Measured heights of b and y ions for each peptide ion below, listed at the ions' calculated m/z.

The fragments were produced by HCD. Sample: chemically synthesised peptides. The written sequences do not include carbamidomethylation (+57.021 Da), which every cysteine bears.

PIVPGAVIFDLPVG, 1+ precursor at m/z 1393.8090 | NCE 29
211.144; 26% (b2)
272.160; 21% (y3)
535.324; 37% (b6)
634.392; 53% (b7)
747.476; 38% (b8)
894.545; 24% (b9)
1009.572; 100% (b10)
1084.604; 41% (y11)
1122.656; 86% (b11)
1318.777; 28% (b13)

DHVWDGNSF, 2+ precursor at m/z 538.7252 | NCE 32
166.086; 100% (y1)
253.093; 41% (b2)
253.118; 34% (y2)
352.162; 51% (b3)
653.268; 17% (b5)
824.332; 15% (b7)
911.364; 15% (b8)

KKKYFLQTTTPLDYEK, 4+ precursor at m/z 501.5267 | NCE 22
129.102; 15% (b2++)
147.113; 7% (y1)
220.113; 1% (y3++)
257.197; 1% (b2)
276.155; 2% (y2)
277.626; 2% (y4++)
380.225; 2% (b9+++)
382.695; 88% (y6++)
433.219; 4% (y7++)
439.219; 12% (y3)
446.259; 1% (b11+++)
468.787; 3% (b7++)
483.954; 1% (b12+++)
519.311; 8% (b8++)
554.246; 53% (y4)
569.835; 23% (b9++)
620.358; 100% (b10++)
667.330; 16% (y5)
668.885; 3% (b11++)
725.427; 2% (b12++)
764.383; 41% (y6)
865.430; 3% (y7)

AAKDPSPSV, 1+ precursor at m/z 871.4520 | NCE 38
143.081; 4% (b2)
205.118; 14% (y2)
271.176; 6% (b3)
302.171; 100% (y3)
386.203; 46% (b4)
389.203; 16% (y4)
483.256; 6% (b5)
486.256; 15% (y5)
570.288; 8% (b6)
601.283; 3% (y6)
729.378; 3% (y7)

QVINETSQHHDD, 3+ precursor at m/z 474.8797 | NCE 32
134.045; 55% (y1)
228.134; 44% (b2)
249.072; 29% (y2)
369.644; 28% (y6++)
386.131; 92% (y3)
420.168; 20% (y7++)
523.190; 95% (y4)
541.710; 73% (y9++)
651.248; 21% (y5)
738.280; 100% (y6)
839.328; 95% (y7)
968.370; 40% (y8)
1082.413; 28% (y9)

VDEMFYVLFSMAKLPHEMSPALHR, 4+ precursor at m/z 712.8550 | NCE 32
175.119; 57% (y1)
215.103; 100% (b2)
344.145; 70% (b3)
539.267; 17% (y9++)
587.793; 24% (y10++)
593.352; 27% (y5)
644.335; 21% (y11++)
655.678; 27% (y17+++)
680.384; 25% (y6)
708.382; 57% (y12++)
743.055; 36% (y19+++)
743.901; 33% (y13++)
809.421; 41% (y14++)
811.424; 30% (y7)
835.758; 36% (y21+++)
852.937; 56% (y15++)
926.471; 70% (y16++)
940.467; 28% (y8)
983.013; 74% (y17++)
1032.548; 53% (y18++)
1174.579; 46% (y10)

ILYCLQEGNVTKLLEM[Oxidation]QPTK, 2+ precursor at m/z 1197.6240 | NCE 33
147.113; 6% (y1)
227.175; 38% (b2)
248.160; 5% (y2)
345.213; 100% (y3)
390.239; 21% (b3)
473.272; 5% (y4)
550.269; 33% (b4)
620.307; 26% (y5)
663.353; 11% (b5)
749.350; 22% (y6)
791.412; 10% (b6)
862.434; 24% (y7)
866.451; 14% (y15++)
920.455; 15% (b7)
922.993; 10% (y16++)
975.518; 17% (y8)
1003.008; 19% (y17++)
1084.540; 30% (y18++)
1091.519; 5% (b9)
1103.613; 5% (y9)
1141.082; 5% (y19++)
1190.587; 15% (b10)
1204.661; 21% (y10)
1303.729; 6% (y11)
1417.772; 5% (y12)
1474.793; 20% (y13)
1532.814; 5% (b13)

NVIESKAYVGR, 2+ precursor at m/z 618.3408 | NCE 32
175.119; 8% (y1)
214.119; 66% (b2)
232.140; 6% (y2)
327.203; 22% (b3)
331.209; 7% (y3)
347.206; 2% (y6++)
390.722; 7% (y7++)
455.243; 8% (y8++)
456.245; 6% (b4)
494.272; 15% (y4)
502.774; 3% (b9++)
511.785; 32% (y9++)
561.319; 10% (y10++)
565.309; 39% (y5)
693.404; 21% (y6)
742.409; 3% (b7)
780.436; 72% (y7)
909.479; 100% (y8)
1004.541; 2% (b9)
1022.563; 61% (y9)

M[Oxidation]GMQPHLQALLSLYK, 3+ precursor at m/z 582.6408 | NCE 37
147.113; 93% (y1)
205.064; 34% (b2)
310.176; 100% (y2)
336.105; 21% (b3)
349.641; 4% (b6++)
406.183; 3% (b7++)
423.260; 17% (y3)
464.163; 5% (b4)
470.212; 6% (b8++)
505.731; 14% (b9++)
510.292; 48% (y4)
561.216; 10% (b5)
562.273; 4% (b10++)
593.353; 29% (y10++)
623.376; 31% (y5)
641.880; 24% (y11++)
698.275; 5% (b6)
736.460; 19% (y6)
771.429; 11% (y13++)
799.940; 5% (y14++)
807.497; 28% (y7)
935.556; 27% (y8)
1010.455; 7% (b9)
1048.640; 29% (y9)
1123.539; 4% (b10)
1185.699; 8% (y10)
1282.752; 8% (y11)

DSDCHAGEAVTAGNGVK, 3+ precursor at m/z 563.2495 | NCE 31
147.113; 5% (y1)
203.066; 8% (b2)
303.203; 5% (y3)
323.680; 5% (y7++)
417.246; 4% (y4)
436.646; 4% (b8++)
472.164; 13% (b9++)
474.267; 37% (y5)
545.304; 43% (y6)
572.222; 2% (b11++)
615.183; 6% (b5)
646.352; 100% (y7)
686.220; 11% (b6)
743.241; 4% (b7)
743.341; 4% (y15++)
745.420; 11% (y8)
816.457; 4% (y9)
872.284; 24% (b8)
943.321; 60% (b9)
1002.521; 2% (y11)
1042.389; 8% (b10)
1073.559; 2% (y12)

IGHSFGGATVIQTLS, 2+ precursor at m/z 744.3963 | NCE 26
106.050; 1% (y1)
110.071; 2% (H immonium)
171.113; 1% (b2)
219.134; 21% (y2)
308.172; 12% (b3)
320.182; 18% (y3)
395.204; 8% (b4)
414.704; 6% (b9++)
448.240; 27% (y4)
464.238; 40% (b10++)
520.780; 35% (b11++)
542.272; 8% (b5)
561.324; 9% (y5)
584.809; 49% (b12++)
599.294; 5% (b6)
635.333; 100% (b13++)
656.315; 3% (b7)
691.875; 9% (b14++)
727.352; 18% (b8)
828.400; 19% (b9)
927.468; 71% (b10)
1040.552; 74% (b11)
1168.611; 35% (b12)
1269.659; 12% (b13)